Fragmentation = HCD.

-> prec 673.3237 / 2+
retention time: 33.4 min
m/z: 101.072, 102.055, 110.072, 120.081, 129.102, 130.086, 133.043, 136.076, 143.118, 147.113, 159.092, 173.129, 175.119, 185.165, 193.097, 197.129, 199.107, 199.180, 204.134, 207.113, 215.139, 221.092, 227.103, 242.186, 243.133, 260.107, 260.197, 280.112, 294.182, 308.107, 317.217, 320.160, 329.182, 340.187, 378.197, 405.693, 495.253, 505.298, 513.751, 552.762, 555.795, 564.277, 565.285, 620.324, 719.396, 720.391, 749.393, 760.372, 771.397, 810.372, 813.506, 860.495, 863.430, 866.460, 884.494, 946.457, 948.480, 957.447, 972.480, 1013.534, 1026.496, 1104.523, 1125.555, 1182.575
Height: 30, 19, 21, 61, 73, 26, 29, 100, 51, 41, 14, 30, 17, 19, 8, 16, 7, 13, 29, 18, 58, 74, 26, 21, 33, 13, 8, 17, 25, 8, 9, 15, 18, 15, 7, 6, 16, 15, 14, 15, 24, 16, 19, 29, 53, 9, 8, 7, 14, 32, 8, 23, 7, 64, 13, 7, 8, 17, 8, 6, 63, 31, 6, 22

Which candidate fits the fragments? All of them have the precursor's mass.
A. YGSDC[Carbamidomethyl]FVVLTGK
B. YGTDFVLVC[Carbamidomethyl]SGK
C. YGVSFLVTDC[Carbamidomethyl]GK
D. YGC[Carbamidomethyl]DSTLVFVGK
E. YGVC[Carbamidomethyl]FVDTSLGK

Candidate E: YGVC[Carbamidomethyl]FVDTSLGK.

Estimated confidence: very high, 99%
Peak identities: 120.081 imm. F, 129.102 y1-H2O, 130.086 y1-NH3, 133.043 imm. C(cam), 136.076 imm. Y, 147.113 y1, 193.097 a2, 204.134 y2, 221.092 b2, 260.107 int. VC[Carbamidomethyl], 280.112 int. C[Carbamidomethyl]F-CO, 308.107 int. C[Carbamidomethyl]F, 317.217 y3, 320.160 b3, 505.298 y5, 513.751 y9²⁺, 620.324 y6, 719.396 y7, 866.460 y8, 1026.496 y9, 1125.555 y10, 1182.575 y11